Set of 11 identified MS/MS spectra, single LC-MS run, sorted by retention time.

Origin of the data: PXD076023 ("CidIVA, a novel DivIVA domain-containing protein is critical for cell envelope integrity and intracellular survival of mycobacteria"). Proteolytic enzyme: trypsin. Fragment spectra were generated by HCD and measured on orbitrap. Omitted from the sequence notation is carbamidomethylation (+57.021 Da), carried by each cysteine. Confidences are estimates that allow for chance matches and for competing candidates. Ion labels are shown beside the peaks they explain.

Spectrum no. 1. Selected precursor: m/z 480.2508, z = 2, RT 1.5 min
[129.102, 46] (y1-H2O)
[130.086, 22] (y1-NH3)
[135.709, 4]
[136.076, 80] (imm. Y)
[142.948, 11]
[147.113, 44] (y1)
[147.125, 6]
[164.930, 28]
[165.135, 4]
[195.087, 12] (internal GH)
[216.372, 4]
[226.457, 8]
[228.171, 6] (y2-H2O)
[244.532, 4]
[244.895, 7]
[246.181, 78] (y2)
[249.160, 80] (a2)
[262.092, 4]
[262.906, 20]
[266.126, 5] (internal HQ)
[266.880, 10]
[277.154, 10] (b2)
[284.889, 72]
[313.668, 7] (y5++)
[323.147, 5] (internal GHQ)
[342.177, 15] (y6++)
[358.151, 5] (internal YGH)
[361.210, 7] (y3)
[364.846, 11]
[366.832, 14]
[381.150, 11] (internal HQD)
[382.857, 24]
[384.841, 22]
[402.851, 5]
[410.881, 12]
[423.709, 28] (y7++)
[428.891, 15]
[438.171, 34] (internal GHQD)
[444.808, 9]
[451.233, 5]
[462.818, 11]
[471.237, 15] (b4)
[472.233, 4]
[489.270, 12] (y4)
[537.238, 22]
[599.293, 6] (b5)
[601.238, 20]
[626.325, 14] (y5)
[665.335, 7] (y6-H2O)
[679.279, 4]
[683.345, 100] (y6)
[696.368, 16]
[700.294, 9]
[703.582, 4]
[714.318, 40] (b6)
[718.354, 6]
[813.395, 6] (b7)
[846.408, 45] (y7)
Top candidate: LYGHQDVK (confident)
Elemental formula: C43H66N12O13; Cleavages seen: 7 of 7; Stretches of unproven order: none

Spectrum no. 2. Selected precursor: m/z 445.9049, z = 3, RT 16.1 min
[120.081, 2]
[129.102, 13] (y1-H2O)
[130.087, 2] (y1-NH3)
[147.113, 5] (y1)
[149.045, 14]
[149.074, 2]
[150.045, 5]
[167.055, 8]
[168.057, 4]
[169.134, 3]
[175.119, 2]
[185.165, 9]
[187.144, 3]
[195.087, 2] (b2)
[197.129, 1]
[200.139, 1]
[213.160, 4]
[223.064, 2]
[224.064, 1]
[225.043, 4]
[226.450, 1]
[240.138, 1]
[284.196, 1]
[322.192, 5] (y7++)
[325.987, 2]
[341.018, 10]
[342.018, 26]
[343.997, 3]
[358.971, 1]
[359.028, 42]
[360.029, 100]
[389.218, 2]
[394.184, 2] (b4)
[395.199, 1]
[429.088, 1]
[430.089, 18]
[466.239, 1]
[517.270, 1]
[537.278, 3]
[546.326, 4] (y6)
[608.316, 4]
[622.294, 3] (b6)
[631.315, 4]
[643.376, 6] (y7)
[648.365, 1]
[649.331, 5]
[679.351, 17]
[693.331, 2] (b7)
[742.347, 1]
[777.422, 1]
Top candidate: GHAQLDAPVSGGVK (probable)
Elemental formula: C57H94N18O19; Cleavages seen: 6 of 13; Stretches of unproven order: G1-H2, A3-Q4, L5-D6, V9-V13

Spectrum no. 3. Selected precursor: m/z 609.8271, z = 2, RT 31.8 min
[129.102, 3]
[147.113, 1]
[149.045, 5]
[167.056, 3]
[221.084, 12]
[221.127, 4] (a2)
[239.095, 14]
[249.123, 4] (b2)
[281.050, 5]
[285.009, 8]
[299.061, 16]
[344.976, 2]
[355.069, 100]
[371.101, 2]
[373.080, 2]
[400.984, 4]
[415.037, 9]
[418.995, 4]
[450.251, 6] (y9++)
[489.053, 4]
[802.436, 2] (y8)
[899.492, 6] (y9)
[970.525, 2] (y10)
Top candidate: TFAPGSDVVIGR (probable)
Elemental formula: C54H87N15O17; Cleavages seen: 3 of 11; Stretches of unproven order: T1-F2, G5-R12

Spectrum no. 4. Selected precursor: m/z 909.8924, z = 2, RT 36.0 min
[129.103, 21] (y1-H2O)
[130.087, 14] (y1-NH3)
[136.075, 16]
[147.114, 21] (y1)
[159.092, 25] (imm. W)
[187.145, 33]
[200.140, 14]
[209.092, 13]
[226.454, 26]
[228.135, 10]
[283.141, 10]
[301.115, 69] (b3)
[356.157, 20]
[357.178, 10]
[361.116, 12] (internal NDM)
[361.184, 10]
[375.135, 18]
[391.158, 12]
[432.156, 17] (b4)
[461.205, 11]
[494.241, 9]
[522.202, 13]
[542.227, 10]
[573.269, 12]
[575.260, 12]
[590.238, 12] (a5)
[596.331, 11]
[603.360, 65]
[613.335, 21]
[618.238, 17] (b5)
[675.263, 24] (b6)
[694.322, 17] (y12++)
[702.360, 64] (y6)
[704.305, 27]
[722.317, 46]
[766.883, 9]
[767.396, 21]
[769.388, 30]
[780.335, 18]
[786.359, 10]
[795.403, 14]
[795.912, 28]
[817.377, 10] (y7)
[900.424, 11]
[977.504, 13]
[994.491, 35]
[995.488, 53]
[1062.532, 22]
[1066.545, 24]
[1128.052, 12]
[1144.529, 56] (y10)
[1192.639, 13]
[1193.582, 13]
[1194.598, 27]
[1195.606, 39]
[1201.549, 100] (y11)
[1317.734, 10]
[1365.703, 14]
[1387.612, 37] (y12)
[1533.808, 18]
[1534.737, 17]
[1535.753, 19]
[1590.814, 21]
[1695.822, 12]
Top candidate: ANDMWGPTEDPNSAWK (probable)
Elemental formula: C79H111N21O27S; Cleavages seen: 7 of 15; Stretches of unproven order: A1-D3, P7-E9, P11-W15

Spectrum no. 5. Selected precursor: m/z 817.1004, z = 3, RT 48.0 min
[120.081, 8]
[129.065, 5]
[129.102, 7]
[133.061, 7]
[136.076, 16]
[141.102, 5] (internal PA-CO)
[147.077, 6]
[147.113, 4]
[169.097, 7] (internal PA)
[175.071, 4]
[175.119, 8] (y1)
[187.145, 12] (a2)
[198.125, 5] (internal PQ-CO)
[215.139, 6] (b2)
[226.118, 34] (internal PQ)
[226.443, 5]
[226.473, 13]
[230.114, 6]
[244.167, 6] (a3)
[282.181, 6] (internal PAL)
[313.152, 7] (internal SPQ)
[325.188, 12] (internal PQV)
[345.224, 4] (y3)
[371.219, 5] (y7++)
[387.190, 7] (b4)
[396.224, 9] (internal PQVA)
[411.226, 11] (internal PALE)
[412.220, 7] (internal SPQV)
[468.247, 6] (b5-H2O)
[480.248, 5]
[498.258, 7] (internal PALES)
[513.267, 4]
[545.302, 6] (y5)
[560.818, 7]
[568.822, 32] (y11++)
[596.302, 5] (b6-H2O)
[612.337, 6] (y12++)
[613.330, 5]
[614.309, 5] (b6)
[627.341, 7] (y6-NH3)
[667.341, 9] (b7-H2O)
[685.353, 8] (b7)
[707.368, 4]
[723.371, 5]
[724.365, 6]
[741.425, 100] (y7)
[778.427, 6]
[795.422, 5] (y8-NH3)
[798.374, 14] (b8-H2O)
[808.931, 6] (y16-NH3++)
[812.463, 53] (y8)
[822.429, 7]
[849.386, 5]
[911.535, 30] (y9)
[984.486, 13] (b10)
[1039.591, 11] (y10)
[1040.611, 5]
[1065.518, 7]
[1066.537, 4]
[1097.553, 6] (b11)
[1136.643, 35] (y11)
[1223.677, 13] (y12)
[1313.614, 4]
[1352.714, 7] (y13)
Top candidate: TLGDVQAMPALESPQVAPVAEAVR (confident)
Elemental formula: C106H177N29O35S; Cleavages seen: 15 of 23; Stretches of unproven order: T1-L2, G3-D4, V5-Q6, M8-A10, P18-V19, A20-E21, A22-V23

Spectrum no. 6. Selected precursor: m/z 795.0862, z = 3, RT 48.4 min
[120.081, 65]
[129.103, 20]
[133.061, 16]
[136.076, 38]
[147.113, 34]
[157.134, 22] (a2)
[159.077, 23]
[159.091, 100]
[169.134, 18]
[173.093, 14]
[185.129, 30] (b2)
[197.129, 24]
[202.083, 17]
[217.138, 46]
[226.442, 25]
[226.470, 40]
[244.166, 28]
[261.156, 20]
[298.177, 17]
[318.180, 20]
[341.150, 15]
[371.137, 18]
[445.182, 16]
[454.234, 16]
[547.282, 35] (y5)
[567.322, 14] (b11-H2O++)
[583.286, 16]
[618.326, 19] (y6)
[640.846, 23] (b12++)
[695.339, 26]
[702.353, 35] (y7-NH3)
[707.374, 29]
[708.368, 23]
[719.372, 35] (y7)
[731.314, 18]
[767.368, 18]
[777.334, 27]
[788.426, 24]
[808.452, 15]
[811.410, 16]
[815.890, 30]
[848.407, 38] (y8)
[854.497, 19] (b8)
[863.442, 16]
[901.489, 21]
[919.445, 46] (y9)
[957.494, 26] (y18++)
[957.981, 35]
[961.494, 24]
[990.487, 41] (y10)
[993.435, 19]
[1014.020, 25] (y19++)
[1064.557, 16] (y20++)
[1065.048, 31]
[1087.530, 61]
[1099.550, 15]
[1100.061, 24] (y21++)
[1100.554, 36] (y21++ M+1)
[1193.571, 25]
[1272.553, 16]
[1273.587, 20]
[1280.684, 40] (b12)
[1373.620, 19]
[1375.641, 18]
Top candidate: ALATLLDRPAEEIAAETAATAER (confident)
Elemental formula: C101H171N29O37; Cleavages seen: 12 of 22; Stretches of unproven order: A1-L2, L6-R8, P9-E12, A19-R23

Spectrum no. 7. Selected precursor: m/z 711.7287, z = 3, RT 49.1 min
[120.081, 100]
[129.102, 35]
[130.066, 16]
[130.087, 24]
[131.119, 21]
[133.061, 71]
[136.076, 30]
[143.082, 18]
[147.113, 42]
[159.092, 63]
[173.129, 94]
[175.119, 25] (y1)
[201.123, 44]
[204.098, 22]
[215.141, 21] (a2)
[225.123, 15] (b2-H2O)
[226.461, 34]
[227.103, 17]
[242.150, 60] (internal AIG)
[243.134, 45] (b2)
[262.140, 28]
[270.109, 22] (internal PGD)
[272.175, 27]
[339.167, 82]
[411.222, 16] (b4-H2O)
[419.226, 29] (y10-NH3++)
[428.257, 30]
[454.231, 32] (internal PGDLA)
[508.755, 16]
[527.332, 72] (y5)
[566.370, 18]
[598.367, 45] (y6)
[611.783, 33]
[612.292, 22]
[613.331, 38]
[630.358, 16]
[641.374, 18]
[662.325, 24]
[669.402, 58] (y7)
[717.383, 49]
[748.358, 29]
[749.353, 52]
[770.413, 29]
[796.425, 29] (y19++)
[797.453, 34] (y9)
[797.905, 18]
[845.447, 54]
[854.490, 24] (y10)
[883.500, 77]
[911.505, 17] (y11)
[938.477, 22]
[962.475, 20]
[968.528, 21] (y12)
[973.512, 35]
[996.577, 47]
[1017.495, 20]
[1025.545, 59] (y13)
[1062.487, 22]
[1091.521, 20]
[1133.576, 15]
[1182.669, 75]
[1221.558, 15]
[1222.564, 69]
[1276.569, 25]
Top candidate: LEVSLPGDLAIGGGGGAAAPGVVR (probable)
Elemental formula: C93H157N27O30; Cleavages seen: 11 of 23; Stretches of unproven order: L1-E2, V3-L5, P6-I11, G16-A17, P20-V23

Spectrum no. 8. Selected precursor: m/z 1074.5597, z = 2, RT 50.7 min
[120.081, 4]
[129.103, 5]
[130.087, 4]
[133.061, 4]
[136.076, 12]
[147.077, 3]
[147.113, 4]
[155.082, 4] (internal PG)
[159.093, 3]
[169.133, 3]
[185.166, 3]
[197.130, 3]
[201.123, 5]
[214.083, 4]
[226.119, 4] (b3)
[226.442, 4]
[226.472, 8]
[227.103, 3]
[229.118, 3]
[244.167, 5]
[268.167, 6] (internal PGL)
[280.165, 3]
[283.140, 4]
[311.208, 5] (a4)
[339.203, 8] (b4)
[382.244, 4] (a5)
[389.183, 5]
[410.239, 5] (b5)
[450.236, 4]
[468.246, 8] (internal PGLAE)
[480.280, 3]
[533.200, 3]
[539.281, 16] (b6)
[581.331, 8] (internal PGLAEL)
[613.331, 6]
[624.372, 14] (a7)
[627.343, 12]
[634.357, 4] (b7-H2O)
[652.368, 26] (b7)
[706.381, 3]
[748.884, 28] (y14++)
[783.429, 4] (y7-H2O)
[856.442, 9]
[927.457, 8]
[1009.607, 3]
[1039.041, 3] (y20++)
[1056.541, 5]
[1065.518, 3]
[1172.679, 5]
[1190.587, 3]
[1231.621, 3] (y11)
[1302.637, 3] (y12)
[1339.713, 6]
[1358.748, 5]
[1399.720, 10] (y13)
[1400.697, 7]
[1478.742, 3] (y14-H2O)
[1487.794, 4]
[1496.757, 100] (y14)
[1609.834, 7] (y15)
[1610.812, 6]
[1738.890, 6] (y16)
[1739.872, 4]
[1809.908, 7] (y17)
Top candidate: APGLAELPPAATEEEALAELR (probable)
Elemental formula: C94H154N24O33; Cleavages seen: 9 of 20; Stretches of unproven order: P2-G3, A11-R21

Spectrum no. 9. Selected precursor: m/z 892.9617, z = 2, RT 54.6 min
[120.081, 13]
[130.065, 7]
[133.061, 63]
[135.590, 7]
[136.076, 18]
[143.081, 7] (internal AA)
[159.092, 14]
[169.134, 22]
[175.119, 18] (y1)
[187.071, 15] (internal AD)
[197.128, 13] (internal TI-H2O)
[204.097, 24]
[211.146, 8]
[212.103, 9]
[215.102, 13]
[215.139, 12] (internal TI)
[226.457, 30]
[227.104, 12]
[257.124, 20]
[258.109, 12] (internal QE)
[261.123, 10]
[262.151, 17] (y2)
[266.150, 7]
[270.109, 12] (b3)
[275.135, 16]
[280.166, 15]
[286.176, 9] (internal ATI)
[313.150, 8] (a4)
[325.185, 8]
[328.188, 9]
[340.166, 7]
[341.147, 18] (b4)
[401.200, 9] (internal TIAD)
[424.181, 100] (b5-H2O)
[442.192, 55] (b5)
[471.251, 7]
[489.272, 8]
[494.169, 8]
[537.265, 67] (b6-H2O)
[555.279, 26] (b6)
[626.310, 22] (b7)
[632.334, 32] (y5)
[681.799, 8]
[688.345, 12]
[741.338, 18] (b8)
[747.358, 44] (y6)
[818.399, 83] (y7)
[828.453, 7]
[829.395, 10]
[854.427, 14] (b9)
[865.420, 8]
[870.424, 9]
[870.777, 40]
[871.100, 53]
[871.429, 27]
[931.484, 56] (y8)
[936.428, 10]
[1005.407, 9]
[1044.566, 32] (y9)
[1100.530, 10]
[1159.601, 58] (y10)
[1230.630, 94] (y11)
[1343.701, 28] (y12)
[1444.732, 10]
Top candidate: (-17.03)-QSAATIADLLADQELSR (probable)
Elemental formula: C75H125N21O29; Cleavages seen: 12 of 16; Stretches of unproven order: Q1-A3, Q13-L15

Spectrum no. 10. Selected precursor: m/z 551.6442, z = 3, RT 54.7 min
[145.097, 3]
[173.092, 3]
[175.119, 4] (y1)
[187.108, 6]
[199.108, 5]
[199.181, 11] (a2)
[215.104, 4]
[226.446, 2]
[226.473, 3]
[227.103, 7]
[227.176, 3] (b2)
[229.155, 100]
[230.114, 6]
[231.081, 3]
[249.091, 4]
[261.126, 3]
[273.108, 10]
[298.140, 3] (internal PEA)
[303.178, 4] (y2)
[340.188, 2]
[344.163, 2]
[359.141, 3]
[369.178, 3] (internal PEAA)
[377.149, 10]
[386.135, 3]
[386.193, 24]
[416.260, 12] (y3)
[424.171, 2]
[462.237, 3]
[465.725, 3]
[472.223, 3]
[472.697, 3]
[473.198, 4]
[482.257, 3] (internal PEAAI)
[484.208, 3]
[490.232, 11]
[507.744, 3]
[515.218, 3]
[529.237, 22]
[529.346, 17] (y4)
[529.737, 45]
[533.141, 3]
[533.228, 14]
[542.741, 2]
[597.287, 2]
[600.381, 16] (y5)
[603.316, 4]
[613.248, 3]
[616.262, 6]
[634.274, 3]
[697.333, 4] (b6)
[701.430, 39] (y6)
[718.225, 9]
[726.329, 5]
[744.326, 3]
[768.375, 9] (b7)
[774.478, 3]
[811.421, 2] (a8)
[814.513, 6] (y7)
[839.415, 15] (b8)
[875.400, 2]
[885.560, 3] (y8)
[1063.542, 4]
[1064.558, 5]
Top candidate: LLEDPEAAITALLQR (confident)
Elemental formula: C73H125N19O24; Cleavages seen: 10 of 14; Stretches of unproven order: E3-E6

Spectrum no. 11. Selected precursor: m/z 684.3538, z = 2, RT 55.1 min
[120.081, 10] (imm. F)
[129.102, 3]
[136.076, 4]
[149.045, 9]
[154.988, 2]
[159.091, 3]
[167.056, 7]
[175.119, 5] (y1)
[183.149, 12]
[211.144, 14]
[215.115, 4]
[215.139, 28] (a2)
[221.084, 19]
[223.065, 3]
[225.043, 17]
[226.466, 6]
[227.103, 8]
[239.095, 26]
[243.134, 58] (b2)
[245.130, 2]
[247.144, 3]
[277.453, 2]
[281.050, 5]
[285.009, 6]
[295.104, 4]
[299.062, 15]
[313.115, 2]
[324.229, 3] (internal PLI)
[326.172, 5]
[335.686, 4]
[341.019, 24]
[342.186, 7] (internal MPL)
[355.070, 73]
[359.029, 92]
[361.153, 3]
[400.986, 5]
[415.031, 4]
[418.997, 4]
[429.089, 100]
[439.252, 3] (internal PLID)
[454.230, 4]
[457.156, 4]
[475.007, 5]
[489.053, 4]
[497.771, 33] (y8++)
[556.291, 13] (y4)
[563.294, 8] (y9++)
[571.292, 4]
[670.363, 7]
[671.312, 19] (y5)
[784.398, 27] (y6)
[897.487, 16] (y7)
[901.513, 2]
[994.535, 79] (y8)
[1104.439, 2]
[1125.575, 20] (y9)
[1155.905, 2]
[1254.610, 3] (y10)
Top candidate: LEMPLIDFFSR (confident)
Elemental formula: C64H98N14O17S; Cleavages seen: 8 of 10; Stretches of unproven order: F8-S10